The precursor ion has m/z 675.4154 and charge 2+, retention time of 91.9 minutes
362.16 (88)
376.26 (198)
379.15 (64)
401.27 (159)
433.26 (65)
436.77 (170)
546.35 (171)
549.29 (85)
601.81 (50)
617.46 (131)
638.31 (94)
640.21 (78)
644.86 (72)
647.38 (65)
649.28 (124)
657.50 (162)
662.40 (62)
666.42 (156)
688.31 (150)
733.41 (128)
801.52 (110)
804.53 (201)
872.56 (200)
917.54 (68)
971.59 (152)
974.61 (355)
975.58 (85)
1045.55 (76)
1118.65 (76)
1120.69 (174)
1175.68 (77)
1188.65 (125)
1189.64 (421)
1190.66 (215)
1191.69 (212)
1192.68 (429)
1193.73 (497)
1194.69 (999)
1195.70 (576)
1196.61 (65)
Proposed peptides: {"(+304.21)-AGLAALAVFGR": 0.99}
Modified residues: a TMTpro tag on the N-terminus | Formula: C56[13C]7H105N15[15N]2O15 | Calculated monoisotopic mass: 1348.8152 Da | Intensity explained: 36% | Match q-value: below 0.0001 | Protein match: Quinone oxidoreductase (KY5_4594c, A0A291QDC8) | Species: Streptomyces formicae | Precursor neutral mass: 1348.816 Da
Peak assignments: 362.16: y3-NH3 | 376.26: b1 | 379.15: y3 | 433.26: b2 | 546.35: b3 | 549.29: y5 | 617.46: b4 | 662.40: y6 | 666.42: precursor-H2O^2 | 688.31: b5 | 733.41: y7 | 801.52: b6 | 804.53: y8 | 872.56: b7 | 917.54: y9 | 971.59: b8 | 974.61: y10 | 975.58: y10+i | 1118.65: b9 | 1175.68: b10

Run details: The sample originates from Streptomyces formicae. Experimental condition: material: whole-cell biomass; medium: SFM agar; time: 5 days growth. Protease: trypsin. The instrument in this experiment was Orbitrap Eclipse; ions were fragmented by CID. MS2 resolution: low (0.5 m/z tolerance).